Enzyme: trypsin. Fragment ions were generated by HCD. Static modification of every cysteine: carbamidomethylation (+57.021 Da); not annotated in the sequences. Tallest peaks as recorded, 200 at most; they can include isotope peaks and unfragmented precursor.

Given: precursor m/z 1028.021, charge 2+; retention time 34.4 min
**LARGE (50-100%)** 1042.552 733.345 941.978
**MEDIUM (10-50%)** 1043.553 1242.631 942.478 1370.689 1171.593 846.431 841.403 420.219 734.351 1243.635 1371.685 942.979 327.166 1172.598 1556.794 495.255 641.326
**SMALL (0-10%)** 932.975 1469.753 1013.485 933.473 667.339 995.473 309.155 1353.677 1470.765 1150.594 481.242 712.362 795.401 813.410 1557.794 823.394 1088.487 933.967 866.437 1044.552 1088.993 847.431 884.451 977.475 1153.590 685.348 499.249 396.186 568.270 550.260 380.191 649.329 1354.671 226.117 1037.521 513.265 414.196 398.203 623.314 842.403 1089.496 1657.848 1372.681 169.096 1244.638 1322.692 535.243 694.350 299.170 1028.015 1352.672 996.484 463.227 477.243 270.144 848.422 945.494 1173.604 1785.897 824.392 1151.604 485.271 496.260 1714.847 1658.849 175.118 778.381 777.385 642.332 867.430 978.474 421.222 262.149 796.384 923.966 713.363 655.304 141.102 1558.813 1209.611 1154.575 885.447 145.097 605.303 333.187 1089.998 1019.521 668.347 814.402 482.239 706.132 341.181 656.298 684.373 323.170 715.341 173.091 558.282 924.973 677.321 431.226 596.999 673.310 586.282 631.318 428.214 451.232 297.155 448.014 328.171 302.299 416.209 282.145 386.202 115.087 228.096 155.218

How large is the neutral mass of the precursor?
By the relation M = (m/z − 1.00728) × 2, M is 2054.027 Da.

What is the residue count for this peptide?
21 amino acid residues.

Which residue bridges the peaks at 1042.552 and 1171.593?
The two peaks differ by 129.041; this matches glutamine (Q) with deamidation, residue mass 129.043.

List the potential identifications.
TAPAGTSVQAQ(+0.98)PVLPTDSASR (0.99)

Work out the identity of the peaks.
mz,ion
175.118,y1
262.149,y2
333.187,y3
420.219,y4
535.243,y5
733.345,y7
846.431,y8
945.494,y9
1042.552,y10
1171.593,y11
1242.631,y12
1370.689,y13
1469.753,y14
1556.794,y15
1657.848,y16
1714.847,y17
1785.897,y18
941.978,y19^2+
173.091,b2
270.144,b3
341.181,b4
398.203,b5
499.249,b6
586.282,b7
685.348,b8
813.410,b9
884.451,b10
1013.485,b11
1209.611,b13
1322.692,b14
715.341,y7-H2O
513.265,y10-NH3^2+
1153.590,y11-H2O
1154.575,y11-NH3
1352.672,y13-H2O
1353.677,y13-NH3
932.975,y19-H2O^2+
323.170,b4-H2O
380.191,b5-H2O
481.242,b6-H2O
568.270,b7-H2O
667.339,b8-H2O
795.401,b9-H2O
796.384,b9-NH3
866.437,b10-H2O
867.430,b10-NH3
995.473,b11-H2O
145.097,a2
1028.015,precursor^2+
141.102,int. AP-CO
169.096,int. AP
226.117,int. PAG
297.155,int. APAG
299.170,int. VQA
327.166,int. PAGT
386.202,int. SVQA
414.196,int. PAGTS
428.214,int. VQAQ(+0.98)
328.171,int. PAGT isotope
421.222,y4 isotope
668.347,b8-H2O isotope
734.351,y7 isotope
847.431,y8 isotope
885.447,b10 isotope
933.473,y19-H2O^2+ isotope
933.967,y19-H2O^2+ 2nd isotope
942.478,y19^2+ isotope
942.979,y19^2+ 2nd isotope
996.484,b11-H2O isotope
1043.553,y10 isotope
1044.552,y10 2nd isotope
1172.598,y11 isotope
1173.604,y11 2nd isotope
1243.635,y12 isotope
1244.638,y12 2nd isotope
1354.671,y13-NH3 isotope
1371.685,y13 isotope
1372.681,y13 2nd isotope
1470.765,y14 isotope
1557.794,y15 isotope
1658.849,y16 isotope

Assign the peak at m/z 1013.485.
The annotation at m/z 1013.485 is b11, which stands for the first 11 residues (TAPAGTSVQAQ), charge 1+.